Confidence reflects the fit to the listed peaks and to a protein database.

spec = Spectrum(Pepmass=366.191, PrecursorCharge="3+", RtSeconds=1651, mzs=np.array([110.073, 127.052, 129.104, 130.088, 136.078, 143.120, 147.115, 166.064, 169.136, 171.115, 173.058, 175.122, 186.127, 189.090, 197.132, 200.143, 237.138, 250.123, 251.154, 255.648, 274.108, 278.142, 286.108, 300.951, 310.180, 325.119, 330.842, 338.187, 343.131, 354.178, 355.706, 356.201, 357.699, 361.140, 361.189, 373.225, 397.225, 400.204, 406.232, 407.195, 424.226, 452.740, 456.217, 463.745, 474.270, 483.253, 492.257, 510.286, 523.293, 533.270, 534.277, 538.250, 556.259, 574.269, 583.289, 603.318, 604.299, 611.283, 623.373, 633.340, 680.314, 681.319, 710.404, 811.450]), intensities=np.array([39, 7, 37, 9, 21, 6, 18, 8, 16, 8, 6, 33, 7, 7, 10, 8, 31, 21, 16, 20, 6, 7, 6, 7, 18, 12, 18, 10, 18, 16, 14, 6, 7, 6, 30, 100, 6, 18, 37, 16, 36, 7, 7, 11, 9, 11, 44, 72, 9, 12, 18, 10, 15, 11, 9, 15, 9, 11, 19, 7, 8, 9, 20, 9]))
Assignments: 110.073 (immonium H), 129.104 (y1-H2O), 130.088 (y1-NH3), 136.078 (immonium Y), 147.115 (y1), 237.138 (b2), 310.180 (y2), 400.204 (b3), 407.195 (y3-NH3), 424.226 (y3), 523.293 (y4), 556.259 (b5-H2O), 574.269 (b5)
Call: VHYSSVNYK [firm]
Formula: C50H73N13O15
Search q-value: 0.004
Residues the ladder does not order: V1-H2
Probable second peptide in the scan: IGDTSIHPTR/3 at m/z 366.20, with 171.115 (b2), 175.122 (y1), 373.225 (y3), 510.286 (y4), 623.373 (y5), 710.404 (y6), 811.450 (y7)

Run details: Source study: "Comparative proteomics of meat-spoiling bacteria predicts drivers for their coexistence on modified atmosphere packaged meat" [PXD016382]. The sample: material: bacterial cells; medium: meat simulation medium; time: exponential growth phase. The peptides come from proteins digested with trypsin. Spectra were acquired by HCD fragmentation; the instrument was Q Exactive HF-X.